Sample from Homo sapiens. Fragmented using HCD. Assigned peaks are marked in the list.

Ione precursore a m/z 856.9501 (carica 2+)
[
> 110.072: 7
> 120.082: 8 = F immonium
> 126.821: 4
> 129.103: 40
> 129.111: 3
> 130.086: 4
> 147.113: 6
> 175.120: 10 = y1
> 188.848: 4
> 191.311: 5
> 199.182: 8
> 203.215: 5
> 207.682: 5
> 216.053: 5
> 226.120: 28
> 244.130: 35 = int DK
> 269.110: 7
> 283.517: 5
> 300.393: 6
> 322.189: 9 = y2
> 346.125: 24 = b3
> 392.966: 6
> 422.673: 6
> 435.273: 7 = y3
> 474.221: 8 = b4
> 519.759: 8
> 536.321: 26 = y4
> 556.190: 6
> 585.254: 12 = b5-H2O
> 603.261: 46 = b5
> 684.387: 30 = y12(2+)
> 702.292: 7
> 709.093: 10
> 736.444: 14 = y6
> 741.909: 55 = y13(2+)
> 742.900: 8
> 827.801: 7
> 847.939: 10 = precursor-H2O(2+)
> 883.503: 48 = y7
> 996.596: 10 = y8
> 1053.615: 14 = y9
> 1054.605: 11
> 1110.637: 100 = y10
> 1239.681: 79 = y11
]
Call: TEDKEGGLFTVTLFR
Assignment confidence: firm
Modified residues: none
Molecular formula: C77H121N19O25
Monoisotopic mass: 1711.8781 Da
Precursor error: +4.4 ppm
Intensity explained: 72%
From protein: V-type proton ATPase subunit C 2 (ATP6V1C2, Q8NEY4)
Protein positions: 216-230
Taxon: Homo sapiens
Residues whose order the peaks leave open: T1-E2, T10-V11